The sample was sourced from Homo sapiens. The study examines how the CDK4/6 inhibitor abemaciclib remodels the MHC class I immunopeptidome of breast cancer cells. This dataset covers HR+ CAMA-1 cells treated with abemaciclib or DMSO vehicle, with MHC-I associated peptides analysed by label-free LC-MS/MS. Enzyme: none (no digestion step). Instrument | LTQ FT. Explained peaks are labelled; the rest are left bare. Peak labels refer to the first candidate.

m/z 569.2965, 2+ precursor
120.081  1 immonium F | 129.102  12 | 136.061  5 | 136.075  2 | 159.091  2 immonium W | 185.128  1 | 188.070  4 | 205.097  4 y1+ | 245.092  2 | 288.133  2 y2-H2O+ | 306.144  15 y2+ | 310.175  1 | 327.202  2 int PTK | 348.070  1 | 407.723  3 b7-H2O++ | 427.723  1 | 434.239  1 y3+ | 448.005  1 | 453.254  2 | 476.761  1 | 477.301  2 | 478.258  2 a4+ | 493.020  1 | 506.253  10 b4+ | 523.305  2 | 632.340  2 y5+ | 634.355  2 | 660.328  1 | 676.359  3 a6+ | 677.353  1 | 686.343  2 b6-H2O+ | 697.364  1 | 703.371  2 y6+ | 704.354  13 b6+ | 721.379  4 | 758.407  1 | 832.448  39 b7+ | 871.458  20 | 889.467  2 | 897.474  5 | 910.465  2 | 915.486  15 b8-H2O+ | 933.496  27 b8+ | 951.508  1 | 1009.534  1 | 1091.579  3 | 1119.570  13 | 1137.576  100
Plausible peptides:
#1 RMFAPTKTW (0.99)
Molecular formula: C53H80N14O12S
Theoretical neutral mass: 1136.5801 Da
Bonds covered: 5 of 8
Protein: Large ribosomal subunit protein uL4 (RPL4, P36578)
Neutral mass: 1136.578 Da